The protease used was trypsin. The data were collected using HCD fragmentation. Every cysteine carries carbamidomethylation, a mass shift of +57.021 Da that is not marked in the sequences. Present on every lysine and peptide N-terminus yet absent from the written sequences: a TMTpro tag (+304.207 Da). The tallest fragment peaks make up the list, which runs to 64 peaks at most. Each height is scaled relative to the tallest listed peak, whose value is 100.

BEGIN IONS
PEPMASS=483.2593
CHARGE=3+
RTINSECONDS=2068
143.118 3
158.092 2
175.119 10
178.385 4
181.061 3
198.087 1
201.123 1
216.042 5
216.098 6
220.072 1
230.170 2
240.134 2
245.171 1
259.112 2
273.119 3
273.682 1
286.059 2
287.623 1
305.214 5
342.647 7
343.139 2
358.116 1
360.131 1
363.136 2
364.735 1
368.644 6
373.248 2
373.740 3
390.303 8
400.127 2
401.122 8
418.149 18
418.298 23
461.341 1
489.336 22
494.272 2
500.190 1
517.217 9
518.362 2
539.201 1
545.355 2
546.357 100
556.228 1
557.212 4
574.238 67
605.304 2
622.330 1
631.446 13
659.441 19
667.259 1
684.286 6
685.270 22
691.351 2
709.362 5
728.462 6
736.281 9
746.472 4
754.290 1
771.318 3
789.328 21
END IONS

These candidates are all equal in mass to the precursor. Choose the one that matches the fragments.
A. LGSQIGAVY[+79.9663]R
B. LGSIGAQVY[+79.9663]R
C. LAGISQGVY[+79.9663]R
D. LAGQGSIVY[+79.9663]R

Answer: C
Matched b and y ions per candidate: 5 for A, 5 for B, 12 for C and 7 for D.

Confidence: 0.99
Peak labels:
158.092: y1-NH3
175.119: y1
198.087: int SQ-H2O
201.123: int IS
216.042: immonium Y(ph)
216.098: int SQ
259.112: y3 2+
273.119: int SQG
287.623: y4 2+
305.214: tag ion
343.139: y5-NH3 2+
390.303: a1
400.127: int GVY[+79.9663]
401.122: y2-NH3
418.149: y2
418.298: b1
461.341: a2
489.336: b2
500.190: y3-NH3
517.217: y3
518.362: a3
546.357: b3
556.228: y4-H2O
557.212: y4-NH3
574.238: y4
631.446: a4
659.441: b4
685.270: y5-NH3
728.462: b5-H2O
746.472: b5
771.318: y6-H2O
789.328: y6